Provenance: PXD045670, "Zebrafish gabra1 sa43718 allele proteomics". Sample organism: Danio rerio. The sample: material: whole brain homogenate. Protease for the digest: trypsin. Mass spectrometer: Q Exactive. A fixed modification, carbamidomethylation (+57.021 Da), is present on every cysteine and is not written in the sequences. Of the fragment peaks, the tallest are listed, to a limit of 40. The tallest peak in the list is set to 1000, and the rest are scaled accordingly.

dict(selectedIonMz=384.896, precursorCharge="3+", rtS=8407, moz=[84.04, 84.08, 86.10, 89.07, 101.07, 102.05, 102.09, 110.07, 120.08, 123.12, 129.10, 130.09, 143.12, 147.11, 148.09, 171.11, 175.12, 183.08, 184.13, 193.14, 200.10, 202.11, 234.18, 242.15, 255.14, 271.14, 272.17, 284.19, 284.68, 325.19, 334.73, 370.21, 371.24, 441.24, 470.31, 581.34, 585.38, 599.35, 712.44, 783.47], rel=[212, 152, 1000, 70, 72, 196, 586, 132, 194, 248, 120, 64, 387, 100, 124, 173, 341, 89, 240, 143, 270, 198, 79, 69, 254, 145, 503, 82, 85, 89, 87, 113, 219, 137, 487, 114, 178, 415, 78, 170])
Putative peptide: AVAQALEVVPR (prob. 99%)
Bond coverage: 9 of 10
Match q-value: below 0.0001
From protein: T-complex protein 1 subunit gamma (cct3, Q8JHI7)
Residues: 438-448
Order taken from the database: A1-V2
Assigned peaks:
imm. E-H2O: 84.04
imm. L/I: 86.10
imm. Q: 101.07
imm. E: 102.05
a2: 143.12
b2: 171.11
y1: 175.12
int AQ: 200.10
b3: 242.15
y2-NH3: 255.14
int AQA: 271.14
y2: 272.17
b4: 370.21
y3: 371.24
b5: 441.24
y4: 470.31
y5-H2O: 581.34
y5: 599.35
y6: 712.44
y7: 783.47